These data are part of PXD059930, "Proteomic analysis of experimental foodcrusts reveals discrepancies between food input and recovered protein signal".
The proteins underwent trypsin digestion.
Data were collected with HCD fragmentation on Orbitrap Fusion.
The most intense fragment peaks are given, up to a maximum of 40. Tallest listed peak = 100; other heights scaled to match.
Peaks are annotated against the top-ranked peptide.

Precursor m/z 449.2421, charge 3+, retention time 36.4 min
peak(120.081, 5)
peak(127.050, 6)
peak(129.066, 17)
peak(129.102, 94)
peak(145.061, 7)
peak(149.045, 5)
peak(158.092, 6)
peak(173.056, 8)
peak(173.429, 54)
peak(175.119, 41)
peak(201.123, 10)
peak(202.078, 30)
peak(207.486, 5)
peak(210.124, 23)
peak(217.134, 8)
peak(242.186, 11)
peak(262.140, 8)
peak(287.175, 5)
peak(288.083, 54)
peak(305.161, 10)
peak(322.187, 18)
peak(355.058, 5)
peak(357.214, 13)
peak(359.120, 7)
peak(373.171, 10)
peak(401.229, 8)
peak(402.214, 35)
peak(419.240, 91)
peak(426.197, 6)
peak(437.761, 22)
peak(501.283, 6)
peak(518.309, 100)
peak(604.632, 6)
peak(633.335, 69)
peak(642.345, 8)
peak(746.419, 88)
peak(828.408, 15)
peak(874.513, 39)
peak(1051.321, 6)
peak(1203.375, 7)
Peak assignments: 518.309 [y4] | 419.240 [y3] | 746.419 [y6] | 633.335 [y5] | 288.083 [GDD internal] | 175.119 [y1] | 874.513 [y7] | 402.214 [y3-NH3] | 210.124 [y3^2] | 437.761 [y7^2] | 322.187 [y2] | 129.066 [b2] | 828.408 [b8] | 357.214 [DLK internal] | 242.186 [LK internal] | 305.161 [y2-NH3] | 173.056 [GD internal] | 401.229 [y3-H2O] | 359.120 [b4] | 145.061 [GD-CO internal] | 501.283 [y4-NH3] | 158.092 [y1-NH3] | 120.081 [Imm-F]
Top candidate: AGDDLKIDVPFR (confidence 0.99)
Mods: none; Molecular formula: C60H96N16O19; Monoisotopic mass: 1344.7038 Da; Precursor error: +0.5 ppm; Bonds covered: 9 of 11; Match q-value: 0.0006